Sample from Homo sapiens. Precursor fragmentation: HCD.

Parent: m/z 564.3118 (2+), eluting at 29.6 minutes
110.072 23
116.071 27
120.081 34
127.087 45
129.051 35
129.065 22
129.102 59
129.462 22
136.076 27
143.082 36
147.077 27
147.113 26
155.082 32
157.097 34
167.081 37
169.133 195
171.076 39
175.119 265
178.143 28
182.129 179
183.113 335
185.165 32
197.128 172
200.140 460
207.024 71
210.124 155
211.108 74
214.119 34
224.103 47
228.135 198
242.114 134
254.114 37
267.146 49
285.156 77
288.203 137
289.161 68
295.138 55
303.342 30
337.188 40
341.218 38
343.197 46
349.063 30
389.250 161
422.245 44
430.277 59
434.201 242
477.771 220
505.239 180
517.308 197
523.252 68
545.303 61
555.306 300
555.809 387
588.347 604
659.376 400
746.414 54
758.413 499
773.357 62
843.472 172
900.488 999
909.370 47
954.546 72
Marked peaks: [(175.119, "y1 +R"), (288.203, "y2 +L"), (389.250, "y3 +T"), (517.308, "y4 +Q"), (588.347, "y5 +A"), (659.376, "y6 +A"), (746.414, "y7 +S"), (843.472, "y8 +P"), (900.488, "y9 +G"), (228.135, "b2 +QV"), (285.156, "b3 +G"), (210.124, "b2-H2O"), (211.108, "b2-NH3"), (267.146, "b3-H2O"), (523.252, "b6-NH3"), (200.140, "a2"), (555.306, "precursor-H2O^2"), (127.087, "GP-CO internal"), (129.102, "VG-CO internal"), (143.082, "AA internal"), (155.082, "GP internal"), (157.097, "VG internal"), (224.103, "GPS-H2O internal"), (242.114, "GPS internal"), (343.197, "QTL internal"), (555.809, "precursor-H2O^2 13C")]
Candidates: {"QVGPSAAQTLR": "99%"}
Formula: C47H82N16O16 | Matched intensity: 62% | Bonds covered: 9 of 10 | Protein: A disintegrin and metalloproteinase with thrombospondin motifs 4 (ADAMTS4, O75173) | Residues: 280-290 | Species: Homo sapiens